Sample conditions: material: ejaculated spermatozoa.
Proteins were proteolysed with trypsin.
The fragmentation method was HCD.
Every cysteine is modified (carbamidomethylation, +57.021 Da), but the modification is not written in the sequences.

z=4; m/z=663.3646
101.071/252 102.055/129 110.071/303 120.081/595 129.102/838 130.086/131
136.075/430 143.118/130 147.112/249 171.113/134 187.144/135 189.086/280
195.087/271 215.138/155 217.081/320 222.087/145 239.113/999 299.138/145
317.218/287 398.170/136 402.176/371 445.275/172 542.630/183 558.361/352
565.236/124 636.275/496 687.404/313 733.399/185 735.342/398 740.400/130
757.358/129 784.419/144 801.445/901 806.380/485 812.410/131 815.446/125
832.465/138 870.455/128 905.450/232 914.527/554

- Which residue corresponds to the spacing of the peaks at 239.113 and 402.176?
  Subtraction gives 163.063, which matches the residue mass of tyrosine (Y) (163.063).

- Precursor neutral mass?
  2649.429 Da. Working: subtract the proton mass 1.00728 from the m/z, then multiply by 4.

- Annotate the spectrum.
  101.071 Q immonium | 102.055 E immonium | 110.071 H immonium | 120.081 F immonium | 129.102 y1-H2O | 130.086 y1-NH3 | 136.075 Y immonium | 143.118 int(AV-CO) | 147.112 y1 | 171.113 int(AV) | 239.113 b2 | 317.218 y3 | 398.170 int(YYA) | 402.176 b3 | 445.275 y4 | 558.361 y5 | 565.236 b4 | 636.275 b5 | 687.404 y6 | 735.342 b6 | 784.419 y7-NH3 | 801.445 y7 | 806.380 b7 | 815.446 y15-NH3++ | 905.450 b8 | 914.527 y8

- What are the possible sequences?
  THYYAVAVVKKGGSFQLNELQGLK
ID confidence: 99%
Competing matches: none in contention

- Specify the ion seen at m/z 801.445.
  The m/z 801.445 peak is y7, meaning the last 7 residues (NELQGLK), charge 1+.